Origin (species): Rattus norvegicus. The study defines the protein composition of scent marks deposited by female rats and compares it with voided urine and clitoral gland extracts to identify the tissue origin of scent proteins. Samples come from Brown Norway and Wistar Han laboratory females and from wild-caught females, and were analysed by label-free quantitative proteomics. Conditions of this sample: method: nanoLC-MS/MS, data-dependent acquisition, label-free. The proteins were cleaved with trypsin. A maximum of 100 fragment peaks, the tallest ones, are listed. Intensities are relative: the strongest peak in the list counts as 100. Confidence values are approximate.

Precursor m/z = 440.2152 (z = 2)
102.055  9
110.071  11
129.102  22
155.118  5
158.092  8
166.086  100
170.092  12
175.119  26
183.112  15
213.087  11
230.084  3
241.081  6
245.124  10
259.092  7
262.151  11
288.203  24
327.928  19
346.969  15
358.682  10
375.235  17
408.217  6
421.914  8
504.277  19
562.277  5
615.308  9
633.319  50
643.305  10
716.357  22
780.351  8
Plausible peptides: {"VM[+15.9949]EEISR": "high, 99%"}
Mods: oxidation on M2
Chemical formula: C35H62N10O14S
Precursor mass error: -1.0 ppm
Cleavages seen: 6 of 6
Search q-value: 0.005
Organism: Rattus norvegicus
Precursor neutral mass: 878.416 Da
Termini: one end was not made by the enzyme
Ions assigned:
imm. E: 102.055
y1-NH3: 158.092
y1: 175.119
b2-CH4SO: 183.112
y2-NH3: 245.124
y2: 262.151
y3: 375.235
precursor-CH4SO++: 408.217
y4: 504.277
y5-H2O: 615.308
y5: 633.319
y6-CH4SO: 716.357
y6: 780.351